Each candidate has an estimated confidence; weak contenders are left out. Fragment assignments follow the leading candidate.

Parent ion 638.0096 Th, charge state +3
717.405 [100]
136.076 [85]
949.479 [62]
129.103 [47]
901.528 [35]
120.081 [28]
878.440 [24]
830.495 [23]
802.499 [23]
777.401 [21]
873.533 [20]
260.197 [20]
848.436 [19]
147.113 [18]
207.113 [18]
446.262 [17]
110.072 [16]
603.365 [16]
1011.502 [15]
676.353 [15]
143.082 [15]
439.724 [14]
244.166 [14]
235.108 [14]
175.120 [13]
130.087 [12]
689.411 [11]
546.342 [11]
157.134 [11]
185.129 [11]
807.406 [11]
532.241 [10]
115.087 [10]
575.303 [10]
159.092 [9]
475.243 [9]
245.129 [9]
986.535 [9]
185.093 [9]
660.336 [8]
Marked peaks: {"129.103": "y1-H2O", "130.087": "y1-NH3", "136.076": "immonium Y", "147.113": "y1", "157.134": "int LA-CO", "185.129": "int LA", "207.113": "int AY-CO", "235.108": "int AY", "260.197": "y2", "446.262": "y4", "546.342": "b4", "575.303": "y5", "603.365": "b5", "676.353": "y6", "689.411": "a6", "717.405": "b6", "777.401": "y7", "802.499": "a7", "830.495": "b7", "848.436": "y8", "873.533": "a8", "901.528": "b8", "1011.502": "y9"}
Assignment: RLYIGNLAYATTEGELK
Estimated probability: 0.99
PTMs: none
Chemical formula: C86H138N22O27
Intensity explained: 68%
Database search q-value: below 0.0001
Species: Neurospora crassa
Neutral mass: 1911.007 Da

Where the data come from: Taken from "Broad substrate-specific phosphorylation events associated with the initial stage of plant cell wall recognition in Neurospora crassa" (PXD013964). Organism of origin: Neurospora crassa. Sample conditions: strain: FGSC 2489; genotype: wild type; medium: Vogel's salts, pre-grown on 2% sucrose; treatment: D-galacturonic acid + L-rhamnose; dose: 1 mM each; time: 2 minute. The enzyme used for digestion was trypsin. Data were collected on Q Exactive.